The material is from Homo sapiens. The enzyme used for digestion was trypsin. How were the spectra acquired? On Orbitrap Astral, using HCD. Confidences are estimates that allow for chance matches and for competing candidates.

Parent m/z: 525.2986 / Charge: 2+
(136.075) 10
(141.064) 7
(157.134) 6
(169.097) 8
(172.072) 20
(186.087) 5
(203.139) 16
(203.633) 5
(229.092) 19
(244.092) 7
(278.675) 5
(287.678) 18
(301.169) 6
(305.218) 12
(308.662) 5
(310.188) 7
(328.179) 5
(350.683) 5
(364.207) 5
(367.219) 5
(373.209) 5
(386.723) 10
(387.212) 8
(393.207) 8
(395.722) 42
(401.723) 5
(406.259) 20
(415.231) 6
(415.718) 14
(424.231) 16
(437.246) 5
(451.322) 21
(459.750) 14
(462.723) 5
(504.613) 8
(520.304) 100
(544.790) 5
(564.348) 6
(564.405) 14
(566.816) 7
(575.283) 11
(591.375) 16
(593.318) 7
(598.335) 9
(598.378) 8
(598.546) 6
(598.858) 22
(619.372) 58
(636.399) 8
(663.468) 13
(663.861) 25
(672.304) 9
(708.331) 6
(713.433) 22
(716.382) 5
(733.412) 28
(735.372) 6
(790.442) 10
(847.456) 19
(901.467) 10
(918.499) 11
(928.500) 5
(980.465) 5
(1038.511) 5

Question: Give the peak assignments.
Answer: {"y2 +AI": 203.139, "b1 +[TMTpro]-T": 406.259, "b2 +N": 520.304, "b3 +V": 619.372, "b4 +N": 733.412, "b5 +G": 790.442, "b6 +G": 847.456, "b7 +A": 918.499, "b4-NH3": 716.382, "b7-NH3": 901.467, "a3": 591.375, "GGA internal": 186.087, "NGG internal": 229.092}

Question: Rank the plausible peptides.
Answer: [TMTpro]-TNVNGGAI (prob. 0.99)

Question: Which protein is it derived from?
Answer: 3-ketoacyl-CoA thiolase, mitochondrial (ACAA2, P42765), residues 341 to 348.